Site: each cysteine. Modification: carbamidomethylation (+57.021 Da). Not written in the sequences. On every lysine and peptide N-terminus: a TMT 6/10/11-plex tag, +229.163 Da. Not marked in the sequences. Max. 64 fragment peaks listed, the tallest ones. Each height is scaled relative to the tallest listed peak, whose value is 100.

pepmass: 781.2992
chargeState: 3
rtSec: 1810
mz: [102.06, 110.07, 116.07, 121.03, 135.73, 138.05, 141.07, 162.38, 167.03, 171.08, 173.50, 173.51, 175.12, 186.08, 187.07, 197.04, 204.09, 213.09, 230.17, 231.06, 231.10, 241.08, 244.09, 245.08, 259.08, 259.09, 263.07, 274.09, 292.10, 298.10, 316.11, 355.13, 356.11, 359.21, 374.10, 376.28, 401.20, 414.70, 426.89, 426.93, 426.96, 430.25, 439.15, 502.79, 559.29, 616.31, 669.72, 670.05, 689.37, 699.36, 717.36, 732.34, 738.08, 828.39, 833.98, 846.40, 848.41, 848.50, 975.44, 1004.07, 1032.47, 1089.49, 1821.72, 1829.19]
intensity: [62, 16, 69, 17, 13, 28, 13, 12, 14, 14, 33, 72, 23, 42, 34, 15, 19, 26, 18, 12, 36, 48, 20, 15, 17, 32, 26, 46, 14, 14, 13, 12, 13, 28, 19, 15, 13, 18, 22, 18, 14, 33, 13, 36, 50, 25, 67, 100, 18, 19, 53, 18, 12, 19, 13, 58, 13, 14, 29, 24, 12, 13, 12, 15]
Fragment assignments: {"y1 +P": 116.07, "y2 +D": 231.10, "b1 +E": 359.21, "b2 +A": 430.25, "b3 +E": 559.29, "b4 +G": 616.31, "b5 +T": 717.36, "b6 +E": 846.40, "b7 +E": 975.44, "b8 +G": 1032.47, "b9 +G": 1089.49, "y2-H2O": 213.09, "b6-H2O": 828.39, "a5": 689.37, "int. EGG": 244.09, "int. EEG-H2O": 298.10, "int. EEG": 316.11, "immonium E": 102.06, "cleaved tag": 230.17}
Rank 1: EAEGTEEGGEEEDDEEM[+15.9949]DP
Confidence in the match: 0.99
Not ruled out: none close
Modifications: oxidation on M17
Elemental formula: C88[13C]4H137N20[15N]O48S
Calculated mass: 2340.8750 Da
Error: +0.3 ppm
Explained intensity: 36%
Bond coverage: 11 of 18
Protein: Neurosecretory protein VGF (VGF, O15240)
Peptide ends: one end was not made by the enzyme
Order taken from the database: E10-M17

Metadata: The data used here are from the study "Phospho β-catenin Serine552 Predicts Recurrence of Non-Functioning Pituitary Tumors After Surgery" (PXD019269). The sample comes from Homo sapiens. Conditions of this sample: material: pituitary tumour tissue; clinical group: non-functioning pituitary tumour; extract: TiO2 phosphopeptide enrichment; tmt channels: non-invasive/non-recurrent (126), invasive (127, 129), recurrent (130); fraction: bRPLC fraction 2. Digestion: trypsin. Instrument and fragmentation method: LTQ Orbitrap, HCD.